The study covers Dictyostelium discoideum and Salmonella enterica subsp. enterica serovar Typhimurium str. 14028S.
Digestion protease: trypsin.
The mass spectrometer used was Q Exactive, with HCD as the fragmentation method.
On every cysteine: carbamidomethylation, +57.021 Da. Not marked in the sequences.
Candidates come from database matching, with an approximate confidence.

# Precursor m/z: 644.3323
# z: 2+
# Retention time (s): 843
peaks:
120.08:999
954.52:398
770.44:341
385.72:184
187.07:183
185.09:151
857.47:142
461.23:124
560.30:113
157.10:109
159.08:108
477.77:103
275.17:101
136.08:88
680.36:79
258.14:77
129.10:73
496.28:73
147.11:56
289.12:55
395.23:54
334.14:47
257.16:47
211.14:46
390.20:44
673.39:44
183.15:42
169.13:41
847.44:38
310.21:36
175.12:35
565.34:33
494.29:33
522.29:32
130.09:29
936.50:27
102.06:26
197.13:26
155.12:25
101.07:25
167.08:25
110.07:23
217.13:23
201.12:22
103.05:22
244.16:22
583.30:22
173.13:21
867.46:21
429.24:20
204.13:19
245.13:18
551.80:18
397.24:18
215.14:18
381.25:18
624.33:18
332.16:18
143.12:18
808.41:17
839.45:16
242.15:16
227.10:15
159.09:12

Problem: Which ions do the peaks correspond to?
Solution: Q immonium (101.07), F immonium (120.08), y1-H2O (129.10), y1-NH3 (130.09), y1 (147.11), internal PS-CO (157.10), a2 (159.08), internal PS-H2O (167.08), internal PL-CO (183.15), internal PS (185.09), b2 (187.07), internal PL (211.14), internal FP-CO (217.13), internal FP (245.13), y2-H2O (257.16), y2-NH3 (258.14), y2 (275.17), internal PLV (310.21), internal FPS (332.16), b3 (334.14), internal PLVA (381.25), y7^2 (385.72), y3 (390.20), internal PSPL (395.23), internal SPLV (397.24), y8^2 (429.24), y4 (461.23), y9^2 (477.77), internal PSPLV (494.29), internal PLVAD (496.28), y5 (560.30), internal PLVADQ (624.33), y6 (673.39), y7 (770.44), y8-H2O (839.45), y8 (857.47), y9-H2O (936.50), y9 (954.52)

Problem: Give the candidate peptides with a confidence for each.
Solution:
* DAFPSPLVADQK [99%]